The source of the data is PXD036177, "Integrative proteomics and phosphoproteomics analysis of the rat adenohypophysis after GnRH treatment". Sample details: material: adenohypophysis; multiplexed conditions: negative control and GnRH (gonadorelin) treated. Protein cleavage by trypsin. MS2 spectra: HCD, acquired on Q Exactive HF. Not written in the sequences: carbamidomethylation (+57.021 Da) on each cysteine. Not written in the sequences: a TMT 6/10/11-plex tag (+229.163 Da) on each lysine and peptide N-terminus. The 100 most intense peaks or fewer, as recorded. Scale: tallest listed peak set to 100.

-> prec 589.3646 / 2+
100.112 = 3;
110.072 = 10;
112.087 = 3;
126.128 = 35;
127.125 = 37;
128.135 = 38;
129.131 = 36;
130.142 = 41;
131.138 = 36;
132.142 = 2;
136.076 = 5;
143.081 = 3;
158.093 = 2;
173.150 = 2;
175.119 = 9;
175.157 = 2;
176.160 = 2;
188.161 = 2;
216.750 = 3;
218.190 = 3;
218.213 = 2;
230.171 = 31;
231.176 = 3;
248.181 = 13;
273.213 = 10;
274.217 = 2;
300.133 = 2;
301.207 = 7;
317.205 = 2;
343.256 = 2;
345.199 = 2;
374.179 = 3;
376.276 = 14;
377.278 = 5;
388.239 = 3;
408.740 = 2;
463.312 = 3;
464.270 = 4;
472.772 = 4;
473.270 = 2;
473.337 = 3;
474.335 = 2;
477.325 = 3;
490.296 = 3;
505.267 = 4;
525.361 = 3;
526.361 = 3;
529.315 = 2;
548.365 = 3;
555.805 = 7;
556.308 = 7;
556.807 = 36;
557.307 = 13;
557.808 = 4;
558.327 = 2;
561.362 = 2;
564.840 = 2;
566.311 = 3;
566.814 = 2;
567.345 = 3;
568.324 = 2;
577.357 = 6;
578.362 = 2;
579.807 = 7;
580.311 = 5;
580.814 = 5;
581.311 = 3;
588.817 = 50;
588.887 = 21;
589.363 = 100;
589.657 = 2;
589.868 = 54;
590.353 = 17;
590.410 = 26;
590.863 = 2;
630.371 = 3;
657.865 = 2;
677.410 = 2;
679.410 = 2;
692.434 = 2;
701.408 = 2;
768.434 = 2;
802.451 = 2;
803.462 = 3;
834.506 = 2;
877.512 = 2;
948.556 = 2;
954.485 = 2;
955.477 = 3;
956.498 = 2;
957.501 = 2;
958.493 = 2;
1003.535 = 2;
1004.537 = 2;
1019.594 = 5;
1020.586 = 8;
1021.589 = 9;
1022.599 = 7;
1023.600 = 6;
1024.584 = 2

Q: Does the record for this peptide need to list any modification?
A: No, none.

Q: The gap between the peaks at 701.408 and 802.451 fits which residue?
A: The interval measures 101.043 and matches threonine (T), residue mass 101.048.

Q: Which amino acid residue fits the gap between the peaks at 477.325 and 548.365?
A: The gap equals 71.040 and corresponds to alanine (A), which has a residue mass of 71.037.

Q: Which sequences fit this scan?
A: ASLEATK [99%]

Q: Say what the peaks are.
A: y1 = 376.276, y2 = 477.325, y3 = 548.365, y4 = 677.410, y6 = 877.512, b1 = 301.207, b2 = 388.239, b4 = 630.371, b5 = 701.408, b6 = 802.451, a1 = 273.213, parent^2+ = 589.363, intact tag = 230.171, tag reporter = 126.128, tag reporter = 127.125, tag reporter = 128.135, tag reporter = 129.131, tag reporter = 130.142, tag reporter = 131.138, tag reporter M+1 = 132.142, intact tag M+1 = 231.176, a1 M+1 = 274.217, y1 M+1 = 377.278, parent^2+ M+1 = 589.868

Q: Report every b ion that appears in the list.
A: b1, b2, b4, b5 and b6.

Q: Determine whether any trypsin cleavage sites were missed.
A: No.

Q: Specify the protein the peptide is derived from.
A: Nesprin-2 (Syne2, A0A8I5ZNW6), residues 602 to 608; number of other genes with the same peptide: 1.